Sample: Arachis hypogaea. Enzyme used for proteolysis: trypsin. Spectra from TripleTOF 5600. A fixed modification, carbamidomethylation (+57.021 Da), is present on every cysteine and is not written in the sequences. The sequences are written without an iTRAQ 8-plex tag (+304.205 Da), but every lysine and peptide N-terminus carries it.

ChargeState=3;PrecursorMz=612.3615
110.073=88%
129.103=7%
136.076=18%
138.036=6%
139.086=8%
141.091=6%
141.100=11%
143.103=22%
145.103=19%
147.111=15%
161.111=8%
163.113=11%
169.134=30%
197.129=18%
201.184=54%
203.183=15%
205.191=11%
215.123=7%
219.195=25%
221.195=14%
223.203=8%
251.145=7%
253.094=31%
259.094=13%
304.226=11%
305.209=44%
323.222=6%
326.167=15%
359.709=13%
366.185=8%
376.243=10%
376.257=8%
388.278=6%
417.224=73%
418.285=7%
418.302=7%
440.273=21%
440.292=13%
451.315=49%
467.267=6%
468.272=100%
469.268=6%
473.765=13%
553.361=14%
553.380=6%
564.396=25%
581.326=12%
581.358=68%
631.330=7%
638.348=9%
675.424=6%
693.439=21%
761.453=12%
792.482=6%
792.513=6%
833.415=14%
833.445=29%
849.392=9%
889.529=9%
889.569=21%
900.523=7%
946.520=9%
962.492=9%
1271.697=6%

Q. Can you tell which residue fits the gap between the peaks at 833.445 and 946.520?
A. The step is 113.075; leucine or isoleucine (L/I) has residue mass 113.084 and matches it.

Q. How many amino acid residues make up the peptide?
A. 10 amino acid residues.

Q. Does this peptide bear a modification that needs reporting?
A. No modification to report.

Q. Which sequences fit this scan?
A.
#1 YLHDLPVEIK (99%)

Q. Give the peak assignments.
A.
468.27,b1
110.07,imm. H
417.22,b4^2
581.36,b2
451.32,y1
305.21,whole tag
253.09,int(HD)
833.45,b4
564.40,y2
889.57,y5
693.44,y3
440.27,a1
136.08,imm. Y
197.13,int(PV)
326.17,int(DLP)
553.36,a2
473.77,b5^2
359.71,b3^2
946.52,b5
792.51,y4
1271.70,b8
675.42,y3-18

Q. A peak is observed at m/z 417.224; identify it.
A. m/z 417.224 = b4^2; the first 4 residues (YLHD), charge 2+.

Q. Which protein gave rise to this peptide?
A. 2-oxoglutarate-dependent dioxygenase DAO (Ahy_A02g007594, A0A445ECP4), residues 69 to 78; the same sequence is also encoded elsewhere (other genes: 1).

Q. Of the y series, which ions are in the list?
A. y1, y2, y3, y4 and y5.

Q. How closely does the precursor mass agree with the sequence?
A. The computed m/z is 612.3677; the error is therefore -10.2 ppm.